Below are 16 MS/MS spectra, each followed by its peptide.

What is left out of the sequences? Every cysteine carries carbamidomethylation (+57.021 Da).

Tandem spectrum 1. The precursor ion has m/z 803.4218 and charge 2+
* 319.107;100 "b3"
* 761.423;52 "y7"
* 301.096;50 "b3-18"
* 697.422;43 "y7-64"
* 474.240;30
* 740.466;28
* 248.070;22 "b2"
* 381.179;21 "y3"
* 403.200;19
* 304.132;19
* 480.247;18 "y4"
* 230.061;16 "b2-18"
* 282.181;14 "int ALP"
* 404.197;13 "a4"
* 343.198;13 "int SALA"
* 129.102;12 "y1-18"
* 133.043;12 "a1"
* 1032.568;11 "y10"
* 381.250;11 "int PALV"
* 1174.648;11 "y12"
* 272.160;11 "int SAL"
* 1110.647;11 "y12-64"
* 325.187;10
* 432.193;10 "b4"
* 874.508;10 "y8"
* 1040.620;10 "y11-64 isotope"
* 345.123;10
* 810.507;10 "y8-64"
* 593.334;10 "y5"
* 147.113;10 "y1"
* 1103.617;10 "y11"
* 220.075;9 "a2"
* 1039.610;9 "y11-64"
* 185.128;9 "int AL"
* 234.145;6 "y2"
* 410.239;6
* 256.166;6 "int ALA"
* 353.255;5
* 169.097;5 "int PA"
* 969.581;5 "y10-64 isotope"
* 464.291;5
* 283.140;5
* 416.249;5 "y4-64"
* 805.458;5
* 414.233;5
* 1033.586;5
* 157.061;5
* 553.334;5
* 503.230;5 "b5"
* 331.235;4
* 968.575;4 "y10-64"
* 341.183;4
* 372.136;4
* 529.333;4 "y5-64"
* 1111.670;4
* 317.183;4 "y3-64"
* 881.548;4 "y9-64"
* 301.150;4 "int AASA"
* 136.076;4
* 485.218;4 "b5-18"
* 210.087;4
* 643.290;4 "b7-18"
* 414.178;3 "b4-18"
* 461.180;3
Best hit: CSALAASALPALVM[+15.9949]SK
Estimated confidence: secure
Alternatives: nothing close
Modified residues: oxidation on M14; Protein's organism: Homo sapiens; Order not fixed by the main ion series: C1-S2, S7-A8, P10-A11

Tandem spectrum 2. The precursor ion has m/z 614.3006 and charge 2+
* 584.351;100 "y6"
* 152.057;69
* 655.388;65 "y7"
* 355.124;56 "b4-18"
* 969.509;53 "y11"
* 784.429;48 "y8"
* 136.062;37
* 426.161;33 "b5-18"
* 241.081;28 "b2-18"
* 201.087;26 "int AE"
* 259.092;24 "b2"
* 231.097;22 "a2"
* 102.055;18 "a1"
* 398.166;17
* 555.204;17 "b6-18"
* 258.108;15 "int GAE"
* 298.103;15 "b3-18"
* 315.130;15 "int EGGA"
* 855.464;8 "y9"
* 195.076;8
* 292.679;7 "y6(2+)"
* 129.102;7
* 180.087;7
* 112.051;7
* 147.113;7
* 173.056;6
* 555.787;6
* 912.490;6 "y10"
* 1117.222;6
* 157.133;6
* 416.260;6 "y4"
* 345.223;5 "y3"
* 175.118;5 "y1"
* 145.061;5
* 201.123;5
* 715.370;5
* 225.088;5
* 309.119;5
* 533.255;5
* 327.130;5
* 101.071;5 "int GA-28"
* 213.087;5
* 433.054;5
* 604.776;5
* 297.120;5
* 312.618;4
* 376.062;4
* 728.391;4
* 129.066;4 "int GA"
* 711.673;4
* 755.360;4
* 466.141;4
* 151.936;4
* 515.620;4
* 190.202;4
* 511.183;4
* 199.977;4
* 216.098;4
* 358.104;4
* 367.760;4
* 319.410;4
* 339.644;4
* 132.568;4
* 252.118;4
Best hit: EEGGAEAPAAGIR
Estimated confidence: secure
Alternatives: nothing close
Modified residues: none; Protein's organism: Homo sapiens; Order not fixed by the main ion series: P8-A9, G11-I12

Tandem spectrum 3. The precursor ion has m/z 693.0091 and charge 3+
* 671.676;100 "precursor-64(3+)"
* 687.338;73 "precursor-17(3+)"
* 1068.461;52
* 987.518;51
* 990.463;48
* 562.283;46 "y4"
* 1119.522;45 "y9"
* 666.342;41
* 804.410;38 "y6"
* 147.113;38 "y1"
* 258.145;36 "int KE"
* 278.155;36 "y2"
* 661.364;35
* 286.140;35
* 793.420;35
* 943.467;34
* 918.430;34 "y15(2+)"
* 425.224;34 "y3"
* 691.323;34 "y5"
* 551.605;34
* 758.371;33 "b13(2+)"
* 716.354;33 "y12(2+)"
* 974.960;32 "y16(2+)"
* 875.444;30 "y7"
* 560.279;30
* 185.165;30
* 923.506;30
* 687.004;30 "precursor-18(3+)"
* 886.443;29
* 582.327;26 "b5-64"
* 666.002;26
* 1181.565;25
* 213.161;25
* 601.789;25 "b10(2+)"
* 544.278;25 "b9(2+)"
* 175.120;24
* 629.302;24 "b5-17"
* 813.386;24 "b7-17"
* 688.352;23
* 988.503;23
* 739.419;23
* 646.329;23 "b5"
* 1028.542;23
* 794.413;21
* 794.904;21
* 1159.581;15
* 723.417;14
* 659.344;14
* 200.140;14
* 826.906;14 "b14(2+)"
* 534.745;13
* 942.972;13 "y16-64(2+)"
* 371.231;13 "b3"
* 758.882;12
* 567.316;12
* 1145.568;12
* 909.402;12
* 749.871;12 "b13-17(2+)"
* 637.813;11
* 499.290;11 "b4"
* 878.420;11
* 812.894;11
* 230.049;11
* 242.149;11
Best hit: KLEQM[+15.9949]PSKEDAIEHFMK
Estimated confidence: secure
Alternatives: nothing close
Modified residues: oxidation on M5; Protein's organism: Homo sapiens; Order not fixed by the main ion series: P6-K8

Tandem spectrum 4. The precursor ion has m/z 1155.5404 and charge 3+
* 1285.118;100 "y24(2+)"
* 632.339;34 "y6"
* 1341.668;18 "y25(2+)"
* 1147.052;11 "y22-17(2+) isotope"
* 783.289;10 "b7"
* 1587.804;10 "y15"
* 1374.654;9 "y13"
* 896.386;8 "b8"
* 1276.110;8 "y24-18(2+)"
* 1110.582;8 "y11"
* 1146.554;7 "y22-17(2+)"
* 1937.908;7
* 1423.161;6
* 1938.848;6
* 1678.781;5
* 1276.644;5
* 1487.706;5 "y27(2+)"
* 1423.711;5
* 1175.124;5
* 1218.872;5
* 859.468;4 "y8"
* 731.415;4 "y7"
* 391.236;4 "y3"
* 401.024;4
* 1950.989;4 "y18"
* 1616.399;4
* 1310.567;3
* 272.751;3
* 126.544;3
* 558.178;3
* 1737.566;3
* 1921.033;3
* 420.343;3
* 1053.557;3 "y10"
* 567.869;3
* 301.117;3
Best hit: GSCSVEYIPYEAGTYSLNVTYGGHQVPGSPFK
Estimated confidence: probable
Alternatives: nothing close
Modified residues: only the fixed ones; Protein's organism: Homo sapiens; Order not fixed by the main ion series: G1-V5, E6-Y7, P9-T14, Y15-L17, N18-V19, T20-Y21, G23-H24, P27-S29, P30-K32

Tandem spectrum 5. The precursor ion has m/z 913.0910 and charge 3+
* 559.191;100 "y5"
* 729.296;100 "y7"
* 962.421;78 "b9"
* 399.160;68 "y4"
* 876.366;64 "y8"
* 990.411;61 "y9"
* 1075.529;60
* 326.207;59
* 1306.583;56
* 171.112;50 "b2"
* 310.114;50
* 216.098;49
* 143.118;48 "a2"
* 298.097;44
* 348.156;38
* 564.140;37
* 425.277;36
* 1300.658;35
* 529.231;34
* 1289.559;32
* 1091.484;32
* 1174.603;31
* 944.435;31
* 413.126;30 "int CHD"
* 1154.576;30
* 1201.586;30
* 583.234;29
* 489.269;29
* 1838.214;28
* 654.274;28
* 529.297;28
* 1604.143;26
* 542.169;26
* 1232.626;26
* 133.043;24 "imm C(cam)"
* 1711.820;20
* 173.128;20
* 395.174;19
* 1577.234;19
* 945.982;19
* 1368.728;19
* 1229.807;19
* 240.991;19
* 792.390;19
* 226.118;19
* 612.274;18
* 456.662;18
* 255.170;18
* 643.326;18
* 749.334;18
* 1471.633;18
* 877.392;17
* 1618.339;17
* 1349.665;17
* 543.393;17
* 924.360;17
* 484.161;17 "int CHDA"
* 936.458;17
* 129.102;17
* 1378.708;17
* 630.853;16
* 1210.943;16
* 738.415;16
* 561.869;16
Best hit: GLTCEGDKTIVGSITNTNFGICHDAG
Estimated confidence: probable
Alternatives: nothing close
Modified residues: only the fixed ones; Protein's organism: Homo sapiens; Order not fixed by the main ion series: G1-L2, T3-T9, I10-T17, G20-I21, H23-G26

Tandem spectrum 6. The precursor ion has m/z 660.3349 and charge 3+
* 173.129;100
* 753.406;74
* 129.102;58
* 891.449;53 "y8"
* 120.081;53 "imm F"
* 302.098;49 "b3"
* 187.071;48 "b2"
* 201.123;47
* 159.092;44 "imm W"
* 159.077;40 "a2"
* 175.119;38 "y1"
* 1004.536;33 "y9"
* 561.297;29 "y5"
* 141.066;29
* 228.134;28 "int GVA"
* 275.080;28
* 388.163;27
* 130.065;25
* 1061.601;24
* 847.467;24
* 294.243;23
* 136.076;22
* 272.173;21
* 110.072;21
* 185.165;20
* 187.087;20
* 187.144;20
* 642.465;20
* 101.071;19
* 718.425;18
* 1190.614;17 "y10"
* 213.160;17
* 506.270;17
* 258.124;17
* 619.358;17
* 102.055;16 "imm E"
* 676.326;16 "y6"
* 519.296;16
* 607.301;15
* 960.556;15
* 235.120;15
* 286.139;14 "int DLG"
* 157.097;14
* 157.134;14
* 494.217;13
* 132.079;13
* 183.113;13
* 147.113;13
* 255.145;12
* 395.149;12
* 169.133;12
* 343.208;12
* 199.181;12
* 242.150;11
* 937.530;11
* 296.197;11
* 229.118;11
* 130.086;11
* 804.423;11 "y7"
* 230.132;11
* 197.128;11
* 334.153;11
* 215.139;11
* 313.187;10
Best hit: GEDLGVAFWISKDSLADR
Estimated confidence: secure
Alternatives: nothing close
Modified residues: none; Protein's organism: Homo sapiens; Order not fixed by the main ion series: G1-E2, L4-F8, S14-D17

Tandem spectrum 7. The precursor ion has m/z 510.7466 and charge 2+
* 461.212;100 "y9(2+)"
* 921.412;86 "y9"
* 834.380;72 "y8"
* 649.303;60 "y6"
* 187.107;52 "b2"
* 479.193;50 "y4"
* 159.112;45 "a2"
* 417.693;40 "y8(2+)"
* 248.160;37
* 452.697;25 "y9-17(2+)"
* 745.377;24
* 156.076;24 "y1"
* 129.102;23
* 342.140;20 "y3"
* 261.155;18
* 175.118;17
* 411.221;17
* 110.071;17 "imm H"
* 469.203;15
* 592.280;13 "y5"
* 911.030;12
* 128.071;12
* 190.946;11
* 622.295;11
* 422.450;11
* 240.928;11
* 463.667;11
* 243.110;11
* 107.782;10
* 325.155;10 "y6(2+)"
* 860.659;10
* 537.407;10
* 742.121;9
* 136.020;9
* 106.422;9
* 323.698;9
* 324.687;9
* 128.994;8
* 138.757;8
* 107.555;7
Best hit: VSGQGLHEGH
Estimated confidence: secure
Alternatives: nothing close
Modified residues: none; Protein's organism: Homo sapiens; Order not fixed by the main ion series: G3-Q4, E8-G9

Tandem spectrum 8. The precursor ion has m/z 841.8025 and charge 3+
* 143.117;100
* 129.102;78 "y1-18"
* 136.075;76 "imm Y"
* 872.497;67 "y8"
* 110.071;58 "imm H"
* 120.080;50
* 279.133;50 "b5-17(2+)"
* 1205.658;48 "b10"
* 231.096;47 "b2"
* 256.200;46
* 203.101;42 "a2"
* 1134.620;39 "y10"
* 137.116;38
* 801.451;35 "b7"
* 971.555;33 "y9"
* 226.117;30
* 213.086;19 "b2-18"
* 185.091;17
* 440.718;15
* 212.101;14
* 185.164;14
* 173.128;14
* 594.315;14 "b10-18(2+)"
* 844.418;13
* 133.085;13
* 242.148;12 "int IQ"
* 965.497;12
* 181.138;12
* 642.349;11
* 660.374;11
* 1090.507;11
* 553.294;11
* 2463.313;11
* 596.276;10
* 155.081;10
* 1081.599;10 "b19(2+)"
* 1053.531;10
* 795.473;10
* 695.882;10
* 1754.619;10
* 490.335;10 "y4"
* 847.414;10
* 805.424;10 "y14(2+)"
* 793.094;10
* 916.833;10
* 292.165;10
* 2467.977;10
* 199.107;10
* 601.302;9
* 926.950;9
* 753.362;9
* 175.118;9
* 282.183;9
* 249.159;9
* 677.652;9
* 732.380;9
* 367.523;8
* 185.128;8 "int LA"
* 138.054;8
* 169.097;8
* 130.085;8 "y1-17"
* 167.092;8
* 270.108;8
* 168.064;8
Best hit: TENTKKVIQYLAYVASSHKSKK
Estimated confidence: probable
Alternatives: nothing close
Modified residues: none; Protein's organism: Homo sapiens; Order not fixed by the main ion series: T1-E2, N3-V7, Q9-Y10, L11-A12, A15-H18, S20-K22

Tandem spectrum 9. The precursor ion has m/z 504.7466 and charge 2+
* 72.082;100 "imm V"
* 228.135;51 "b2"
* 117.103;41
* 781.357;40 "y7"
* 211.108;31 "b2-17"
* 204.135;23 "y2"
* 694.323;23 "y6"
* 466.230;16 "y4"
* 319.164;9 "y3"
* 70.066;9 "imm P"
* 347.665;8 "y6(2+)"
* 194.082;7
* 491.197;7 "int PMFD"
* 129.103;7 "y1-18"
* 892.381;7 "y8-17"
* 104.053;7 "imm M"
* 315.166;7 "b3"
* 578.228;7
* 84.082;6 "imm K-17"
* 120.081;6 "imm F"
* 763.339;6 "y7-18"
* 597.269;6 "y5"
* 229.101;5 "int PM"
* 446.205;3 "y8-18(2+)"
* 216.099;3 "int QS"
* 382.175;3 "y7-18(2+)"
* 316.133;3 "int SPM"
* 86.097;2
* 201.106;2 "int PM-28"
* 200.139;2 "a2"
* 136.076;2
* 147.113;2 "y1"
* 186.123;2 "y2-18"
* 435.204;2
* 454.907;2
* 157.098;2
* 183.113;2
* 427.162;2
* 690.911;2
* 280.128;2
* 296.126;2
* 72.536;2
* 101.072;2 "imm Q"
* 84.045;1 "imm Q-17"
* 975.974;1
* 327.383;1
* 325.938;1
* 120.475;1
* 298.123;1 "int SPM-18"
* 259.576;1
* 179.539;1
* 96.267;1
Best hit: VQSPMFDGK
Estimated confidence: secure
Alternatives: nothing close
Modified residues: none; Protein's organism: Homo sapiens; Order not fixed by the main ion series: V1-Q2

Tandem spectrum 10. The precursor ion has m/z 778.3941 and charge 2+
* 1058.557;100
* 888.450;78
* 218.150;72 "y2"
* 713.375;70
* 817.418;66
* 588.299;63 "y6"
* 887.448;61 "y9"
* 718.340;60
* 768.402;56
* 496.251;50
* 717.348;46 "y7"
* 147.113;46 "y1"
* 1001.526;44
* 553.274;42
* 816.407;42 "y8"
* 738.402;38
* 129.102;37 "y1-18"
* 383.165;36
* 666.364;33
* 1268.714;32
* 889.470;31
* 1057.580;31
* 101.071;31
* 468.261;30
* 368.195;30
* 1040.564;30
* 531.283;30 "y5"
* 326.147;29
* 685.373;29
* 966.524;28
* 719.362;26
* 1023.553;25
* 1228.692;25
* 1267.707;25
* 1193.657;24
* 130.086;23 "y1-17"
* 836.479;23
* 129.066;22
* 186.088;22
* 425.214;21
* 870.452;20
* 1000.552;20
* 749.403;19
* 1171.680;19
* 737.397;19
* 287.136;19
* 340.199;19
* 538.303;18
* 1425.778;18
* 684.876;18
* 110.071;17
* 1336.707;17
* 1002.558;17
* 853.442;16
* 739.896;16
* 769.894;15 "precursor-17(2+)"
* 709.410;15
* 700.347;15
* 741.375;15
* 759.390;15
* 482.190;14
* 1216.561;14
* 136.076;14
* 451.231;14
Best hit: [+42.0106]-AGTGGLGLAVEGPSEAK
Estimated confidence: probable
Alternatives: nothing close
Modified residues: acetylation on the N-terminus; Protein's organism: Homo sapiens; Order not fixed by the main ion series: A1-L8, P13-E15

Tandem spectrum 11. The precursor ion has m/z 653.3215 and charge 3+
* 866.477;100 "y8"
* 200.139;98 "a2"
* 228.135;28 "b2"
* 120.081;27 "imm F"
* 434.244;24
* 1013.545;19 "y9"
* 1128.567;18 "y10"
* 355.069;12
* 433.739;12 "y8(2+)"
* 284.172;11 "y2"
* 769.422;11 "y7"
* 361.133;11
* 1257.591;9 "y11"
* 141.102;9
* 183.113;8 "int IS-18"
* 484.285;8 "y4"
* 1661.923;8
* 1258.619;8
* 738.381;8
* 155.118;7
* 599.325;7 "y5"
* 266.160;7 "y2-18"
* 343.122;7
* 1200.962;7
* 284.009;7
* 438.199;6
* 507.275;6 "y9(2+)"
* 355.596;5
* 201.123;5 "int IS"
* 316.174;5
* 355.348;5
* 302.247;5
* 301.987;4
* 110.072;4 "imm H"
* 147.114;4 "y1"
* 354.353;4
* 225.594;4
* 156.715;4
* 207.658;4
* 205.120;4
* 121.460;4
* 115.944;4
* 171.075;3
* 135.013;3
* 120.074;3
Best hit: NISTGDLEDFPGLDSLHK
Estimated confidence: secure
Alternatives: nothing close
Modified residues: none; Protein's organism: Homo sapiens; Order not fixed by the main ion series: N1-I2, S3-L7, G12-L13, S15-L16

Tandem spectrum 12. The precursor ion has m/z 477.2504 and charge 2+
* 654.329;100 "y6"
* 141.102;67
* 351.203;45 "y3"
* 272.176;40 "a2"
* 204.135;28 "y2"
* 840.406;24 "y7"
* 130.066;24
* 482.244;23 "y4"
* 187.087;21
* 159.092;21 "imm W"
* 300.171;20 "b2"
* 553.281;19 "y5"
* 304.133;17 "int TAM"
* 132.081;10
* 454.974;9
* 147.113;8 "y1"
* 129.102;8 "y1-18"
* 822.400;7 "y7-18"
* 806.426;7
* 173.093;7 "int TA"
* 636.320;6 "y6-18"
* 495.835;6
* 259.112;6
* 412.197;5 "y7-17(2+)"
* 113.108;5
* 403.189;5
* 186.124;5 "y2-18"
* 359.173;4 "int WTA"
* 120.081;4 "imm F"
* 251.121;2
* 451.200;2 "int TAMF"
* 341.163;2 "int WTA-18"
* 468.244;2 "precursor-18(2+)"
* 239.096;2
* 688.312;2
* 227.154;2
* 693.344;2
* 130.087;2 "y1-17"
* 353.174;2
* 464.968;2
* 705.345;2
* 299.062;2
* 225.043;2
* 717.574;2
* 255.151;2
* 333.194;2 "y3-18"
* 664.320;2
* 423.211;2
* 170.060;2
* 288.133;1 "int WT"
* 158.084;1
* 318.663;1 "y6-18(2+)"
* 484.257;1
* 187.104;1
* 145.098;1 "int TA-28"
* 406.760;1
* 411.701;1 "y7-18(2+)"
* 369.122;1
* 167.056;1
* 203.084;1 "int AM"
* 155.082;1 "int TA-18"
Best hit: LWTAMFGK
Estimated confidence: secure
Alternatives: nothing close
Modified residues: none; Protein's organism: Homo sapiens; Order not fixed by the main ion series: none

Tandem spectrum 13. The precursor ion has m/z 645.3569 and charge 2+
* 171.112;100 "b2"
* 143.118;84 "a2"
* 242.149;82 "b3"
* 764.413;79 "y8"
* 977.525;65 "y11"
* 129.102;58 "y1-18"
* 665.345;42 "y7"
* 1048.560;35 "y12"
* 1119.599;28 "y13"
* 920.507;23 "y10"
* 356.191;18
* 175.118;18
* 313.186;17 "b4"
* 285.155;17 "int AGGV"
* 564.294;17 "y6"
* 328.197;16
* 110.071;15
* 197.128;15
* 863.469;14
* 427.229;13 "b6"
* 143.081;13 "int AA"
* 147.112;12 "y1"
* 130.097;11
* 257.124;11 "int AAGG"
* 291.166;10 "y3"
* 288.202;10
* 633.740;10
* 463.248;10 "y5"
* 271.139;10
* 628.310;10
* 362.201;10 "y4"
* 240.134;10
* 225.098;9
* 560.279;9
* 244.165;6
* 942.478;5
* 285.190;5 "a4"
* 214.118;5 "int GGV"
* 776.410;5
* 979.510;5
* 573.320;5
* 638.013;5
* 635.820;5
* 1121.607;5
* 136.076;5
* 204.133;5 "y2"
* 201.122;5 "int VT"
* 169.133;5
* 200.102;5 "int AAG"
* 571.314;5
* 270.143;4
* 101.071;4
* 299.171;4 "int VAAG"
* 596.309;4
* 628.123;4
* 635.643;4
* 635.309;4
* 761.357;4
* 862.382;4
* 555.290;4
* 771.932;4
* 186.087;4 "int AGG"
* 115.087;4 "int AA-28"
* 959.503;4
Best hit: AVAAGGVVTTTASGK
Estimated confidence: secure
Alternatives: nothing close
Modified residues: none; Protein's organism: Homo sapiens; Order not fixed by the main ion series: A1-V2

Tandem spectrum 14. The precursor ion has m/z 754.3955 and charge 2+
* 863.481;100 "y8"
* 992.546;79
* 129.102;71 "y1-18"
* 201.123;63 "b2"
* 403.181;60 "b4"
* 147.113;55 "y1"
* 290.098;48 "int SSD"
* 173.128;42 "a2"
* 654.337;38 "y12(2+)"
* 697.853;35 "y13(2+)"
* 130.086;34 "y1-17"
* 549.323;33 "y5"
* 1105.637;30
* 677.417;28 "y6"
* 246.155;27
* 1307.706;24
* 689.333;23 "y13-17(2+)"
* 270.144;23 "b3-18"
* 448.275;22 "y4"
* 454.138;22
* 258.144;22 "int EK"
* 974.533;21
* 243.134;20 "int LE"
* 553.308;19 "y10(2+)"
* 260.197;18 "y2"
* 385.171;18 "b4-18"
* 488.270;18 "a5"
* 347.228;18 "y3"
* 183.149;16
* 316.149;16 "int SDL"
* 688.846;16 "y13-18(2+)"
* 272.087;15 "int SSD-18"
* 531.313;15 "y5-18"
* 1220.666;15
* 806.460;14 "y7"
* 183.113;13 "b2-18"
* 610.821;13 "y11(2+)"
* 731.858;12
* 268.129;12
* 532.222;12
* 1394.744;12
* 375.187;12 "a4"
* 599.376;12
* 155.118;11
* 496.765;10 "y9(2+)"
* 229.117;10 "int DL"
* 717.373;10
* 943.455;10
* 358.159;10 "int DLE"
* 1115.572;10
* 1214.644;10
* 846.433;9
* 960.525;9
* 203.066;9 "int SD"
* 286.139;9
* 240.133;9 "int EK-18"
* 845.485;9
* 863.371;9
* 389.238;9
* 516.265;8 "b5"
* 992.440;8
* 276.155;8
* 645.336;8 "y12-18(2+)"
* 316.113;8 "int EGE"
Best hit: LSSDLEGEKTTSLK
Estimated confidence: secure
Alternatives: nothing close
Modified residues: none; Protein's organism: Homo sapiens; Order not fixed by the main ion series: none

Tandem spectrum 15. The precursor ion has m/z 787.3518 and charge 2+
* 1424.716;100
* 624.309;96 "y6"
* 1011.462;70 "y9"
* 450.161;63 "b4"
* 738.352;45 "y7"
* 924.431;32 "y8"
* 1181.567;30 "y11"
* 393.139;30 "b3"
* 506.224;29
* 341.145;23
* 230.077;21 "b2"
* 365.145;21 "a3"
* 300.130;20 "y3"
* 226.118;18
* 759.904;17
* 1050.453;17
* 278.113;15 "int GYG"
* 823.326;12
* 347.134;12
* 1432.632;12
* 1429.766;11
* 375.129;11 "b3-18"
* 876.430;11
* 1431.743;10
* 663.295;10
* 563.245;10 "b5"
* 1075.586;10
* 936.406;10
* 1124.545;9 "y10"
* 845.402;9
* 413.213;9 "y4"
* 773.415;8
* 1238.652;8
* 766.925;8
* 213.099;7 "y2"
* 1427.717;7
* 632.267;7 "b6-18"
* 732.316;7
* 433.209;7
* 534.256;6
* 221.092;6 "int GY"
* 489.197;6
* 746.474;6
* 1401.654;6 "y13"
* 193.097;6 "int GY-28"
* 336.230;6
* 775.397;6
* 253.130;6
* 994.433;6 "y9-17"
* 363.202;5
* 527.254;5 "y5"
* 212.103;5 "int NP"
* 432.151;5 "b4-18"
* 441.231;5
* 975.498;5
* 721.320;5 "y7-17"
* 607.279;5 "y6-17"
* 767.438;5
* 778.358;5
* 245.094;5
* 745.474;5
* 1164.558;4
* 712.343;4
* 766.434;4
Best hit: [+43.0058]-EGYGLSWNPNLSGH
Estimated confidence: secure
Alternatives: nothing close
Modified residues: carbamylation on the N-terminus; Protein's organism: Homo sapiens; Order not fixed by the main ion series: G13-H14

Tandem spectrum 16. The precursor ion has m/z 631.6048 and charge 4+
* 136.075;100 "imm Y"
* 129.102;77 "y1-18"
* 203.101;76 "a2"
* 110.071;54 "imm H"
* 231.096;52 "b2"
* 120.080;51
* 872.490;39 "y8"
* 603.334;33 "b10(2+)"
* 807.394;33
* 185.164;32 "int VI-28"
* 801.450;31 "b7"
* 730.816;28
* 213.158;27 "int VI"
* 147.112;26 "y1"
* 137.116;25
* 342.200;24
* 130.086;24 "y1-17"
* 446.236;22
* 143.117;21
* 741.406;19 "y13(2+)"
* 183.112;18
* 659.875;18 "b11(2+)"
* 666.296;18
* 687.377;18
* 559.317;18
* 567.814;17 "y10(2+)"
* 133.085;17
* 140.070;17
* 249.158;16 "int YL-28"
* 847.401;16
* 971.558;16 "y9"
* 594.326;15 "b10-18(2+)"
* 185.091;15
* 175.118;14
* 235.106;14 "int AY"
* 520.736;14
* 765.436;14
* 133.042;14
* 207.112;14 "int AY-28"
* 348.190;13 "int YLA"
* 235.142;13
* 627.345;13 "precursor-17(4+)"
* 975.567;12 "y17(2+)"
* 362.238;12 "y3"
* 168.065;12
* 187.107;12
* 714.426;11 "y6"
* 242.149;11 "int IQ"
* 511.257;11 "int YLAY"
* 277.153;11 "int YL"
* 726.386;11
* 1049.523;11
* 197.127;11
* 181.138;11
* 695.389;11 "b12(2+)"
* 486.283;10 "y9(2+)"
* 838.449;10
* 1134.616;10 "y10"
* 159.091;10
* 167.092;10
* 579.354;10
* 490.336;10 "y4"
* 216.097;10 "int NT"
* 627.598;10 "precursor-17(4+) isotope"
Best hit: TENTKKVIQYLAYVASSHKSKK
Estimated confidence: secure
Alternatives: nothing close
Modified residues: none; Protein's organism: Homo sapiens; Order not fixed by the main ion series: T1-E2, N3-K5, K6-V7, I8-Q9, A15-S16, S17-H18, S20-K21

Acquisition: The specimen is from Homo sapiens. Fragmentation mode: HCD.